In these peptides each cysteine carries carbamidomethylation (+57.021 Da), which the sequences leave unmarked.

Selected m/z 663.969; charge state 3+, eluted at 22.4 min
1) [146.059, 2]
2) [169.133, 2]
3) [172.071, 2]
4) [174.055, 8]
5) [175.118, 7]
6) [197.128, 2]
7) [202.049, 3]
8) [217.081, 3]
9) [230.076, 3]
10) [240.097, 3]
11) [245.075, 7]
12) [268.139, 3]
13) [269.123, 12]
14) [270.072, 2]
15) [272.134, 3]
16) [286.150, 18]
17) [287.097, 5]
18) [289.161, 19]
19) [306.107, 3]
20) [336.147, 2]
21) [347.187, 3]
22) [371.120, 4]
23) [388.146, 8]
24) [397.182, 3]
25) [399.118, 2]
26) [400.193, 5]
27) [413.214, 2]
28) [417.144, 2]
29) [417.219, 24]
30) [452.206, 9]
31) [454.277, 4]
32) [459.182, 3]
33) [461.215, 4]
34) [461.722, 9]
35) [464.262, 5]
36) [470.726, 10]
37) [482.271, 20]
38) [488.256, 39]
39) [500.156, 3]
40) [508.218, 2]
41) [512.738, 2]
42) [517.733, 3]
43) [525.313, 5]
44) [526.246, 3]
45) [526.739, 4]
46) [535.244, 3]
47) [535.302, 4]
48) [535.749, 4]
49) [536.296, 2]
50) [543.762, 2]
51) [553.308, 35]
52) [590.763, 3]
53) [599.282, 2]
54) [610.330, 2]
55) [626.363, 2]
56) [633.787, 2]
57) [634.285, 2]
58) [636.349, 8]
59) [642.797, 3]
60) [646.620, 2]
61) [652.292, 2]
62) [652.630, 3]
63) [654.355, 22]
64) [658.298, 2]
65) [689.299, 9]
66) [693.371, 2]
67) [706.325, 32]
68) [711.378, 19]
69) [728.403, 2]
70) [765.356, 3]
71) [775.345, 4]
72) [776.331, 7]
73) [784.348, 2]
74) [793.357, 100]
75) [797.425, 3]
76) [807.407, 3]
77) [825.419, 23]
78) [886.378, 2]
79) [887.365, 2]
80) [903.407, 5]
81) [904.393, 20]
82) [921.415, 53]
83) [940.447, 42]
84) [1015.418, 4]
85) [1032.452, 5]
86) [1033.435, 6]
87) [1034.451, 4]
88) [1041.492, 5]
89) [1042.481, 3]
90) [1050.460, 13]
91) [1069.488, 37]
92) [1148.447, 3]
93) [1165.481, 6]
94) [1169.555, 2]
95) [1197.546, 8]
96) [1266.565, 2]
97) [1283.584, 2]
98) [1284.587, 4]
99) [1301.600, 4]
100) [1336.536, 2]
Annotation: 169.13 -> internal PV-CO; 172.07 -> internal GN; 175.12 -> y1; 197.13 -> internal PV; 217.08 -> internal DE-CO; 230.08 -> internal ND; 245.08 -> internal DE; 268.14 -> b2-H2O; 269.12 -> b2-NH3; 272.13 -> y2-NH3; 286.15 -> b2; 287.10 -> internal GND; 289.16 -> y2; 306.11 -> internal SW[Dioxidation]; 347.19 -> b7-H2O^2+; 388.15 -> internal TGND; 397.18 -> y6^2+; 400.19 -> y3-NH3; 413.21 -> b8^2+; 417.22 -> y3; 452.21 -> y7-H2O^2+; 454.28 -> a4; 461.22 -> y7^2+; 461.72 -> b9-H2O^2+; 464.26 -> b4-H2O; 470.73 -> b9^2+; 482.27 -> b4; 488.26 -> y4; 525.31 -> a5; 526.25 -> b10-H2O^2+; 526.74 -> b10-NH3^2+; 535.24 -> b10^2+; 535.30 -> b5-H2O; 535.75 -> b10^2+ iso1; 553.31 -> b5; 590.76 -> b11-NH3^2+; 599.28 -> b11^2+; 626.36 -> a6; 633.79 -> b12-H2O^2+; 634.29 -> b12-NH3^2+; 636.35 -> b6-H2O; 642.80 -> b12^2+; 654.36 -> b6; 658.30 -> parent-NH3^3+; 689.30 -> y5-NH3; 693.37 -> b7-H2O; 706.33 -> y5; 711.38 -> b7; 775.35 -> y6-H2O; 776.33 -> y6-NH3; 793.36 -> y6; 797.43 -> a8; 807.41 -> b8-H2O; 825.42 -> b8; 903.41 -> y7-H2O; 904.39 -> y7-NH3; 921.42 -> y7; 940.45 -> b9; 1032.45 -> y8-H2O; 1033.44 -> y8-NH3; 1041.49 -> a10; 1050.46 -> y8; 1069.49 -> b10; 1148.45 -> y9-NH3; 1165.48 -> y9; 1169.56 -> a11; 1197.55 -> b11; 1266.57 -> b12-H2O; 1284.59 -> b12; 1336.54 -> y11
Proposed peptide: ERPVATGNDEQSW[Dioxidation]AQNR (confidence 90%)
Modifications: dioxidation on W13; Elemental formula: C80H124N28O32; Share of listed intensity explained: 90%

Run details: Enzymatic digestion was performed using trypsin. MS2 spectra: HCD, acquired on LTQ Orbitrap Elite.